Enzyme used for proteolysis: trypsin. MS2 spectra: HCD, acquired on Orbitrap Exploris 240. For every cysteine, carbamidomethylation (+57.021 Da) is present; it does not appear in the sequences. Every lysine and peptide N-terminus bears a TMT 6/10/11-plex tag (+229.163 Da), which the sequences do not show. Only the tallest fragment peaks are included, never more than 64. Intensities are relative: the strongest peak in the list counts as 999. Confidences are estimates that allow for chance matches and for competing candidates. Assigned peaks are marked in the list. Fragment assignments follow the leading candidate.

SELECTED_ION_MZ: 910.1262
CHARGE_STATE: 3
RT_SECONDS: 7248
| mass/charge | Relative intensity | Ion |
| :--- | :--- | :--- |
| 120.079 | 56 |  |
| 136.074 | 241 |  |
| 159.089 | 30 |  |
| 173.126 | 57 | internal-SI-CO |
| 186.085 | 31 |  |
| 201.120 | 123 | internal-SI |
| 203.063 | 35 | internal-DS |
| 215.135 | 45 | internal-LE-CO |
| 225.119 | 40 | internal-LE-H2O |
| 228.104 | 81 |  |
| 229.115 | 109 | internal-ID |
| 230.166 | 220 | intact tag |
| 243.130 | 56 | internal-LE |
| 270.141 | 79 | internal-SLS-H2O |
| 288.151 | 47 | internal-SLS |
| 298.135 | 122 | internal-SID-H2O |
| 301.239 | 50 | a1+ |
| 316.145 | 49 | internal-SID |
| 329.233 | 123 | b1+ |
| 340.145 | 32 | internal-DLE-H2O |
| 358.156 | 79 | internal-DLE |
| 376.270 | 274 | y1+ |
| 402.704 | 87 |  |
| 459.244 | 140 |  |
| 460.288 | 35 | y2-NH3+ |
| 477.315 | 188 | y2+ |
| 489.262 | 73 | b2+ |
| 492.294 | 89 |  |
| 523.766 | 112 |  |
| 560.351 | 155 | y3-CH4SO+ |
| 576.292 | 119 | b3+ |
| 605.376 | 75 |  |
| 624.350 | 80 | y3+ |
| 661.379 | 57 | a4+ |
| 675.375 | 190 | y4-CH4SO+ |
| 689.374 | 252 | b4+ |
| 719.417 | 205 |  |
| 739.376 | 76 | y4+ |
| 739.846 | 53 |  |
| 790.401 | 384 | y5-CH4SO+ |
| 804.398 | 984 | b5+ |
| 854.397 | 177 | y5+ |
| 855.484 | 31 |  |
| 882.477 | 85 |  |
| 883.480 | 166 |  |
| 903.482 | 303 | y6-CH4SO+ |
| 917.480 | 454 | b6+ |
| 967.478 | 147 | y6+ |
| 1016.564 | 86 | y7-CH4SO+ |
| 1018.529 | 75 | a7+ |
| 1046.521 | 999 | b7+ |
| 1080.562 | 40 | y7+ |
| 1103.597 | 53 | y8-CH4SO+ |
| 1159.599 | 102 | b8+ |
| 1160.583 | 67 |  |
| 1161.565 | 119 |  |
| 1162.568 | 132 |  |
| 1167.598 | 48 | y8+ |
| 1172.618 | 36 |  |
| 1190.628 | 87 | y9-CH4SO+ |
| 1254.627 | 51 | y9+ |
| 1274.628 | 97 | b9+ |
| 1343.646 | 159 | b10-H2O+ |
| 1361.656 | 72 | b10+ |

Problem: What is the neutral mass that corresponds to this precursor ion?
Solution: The expression (m/z − 1.00728) × 3 evaluates to 2727.357 Da.

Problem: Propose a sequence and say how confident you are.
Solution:
* VCSIDLEIDSLSSLLDDM[Oxidation]TK, almost certain

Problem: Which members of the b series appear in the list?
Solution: b1, b2, b3, b4, b5, b6, b7, b8, b9 and b10.

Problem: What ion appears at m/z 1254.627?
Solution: Ion: y9+. m/z: 1254.627. Corresponds to the last 9 residues (SSLLDDMTK), charge 1+.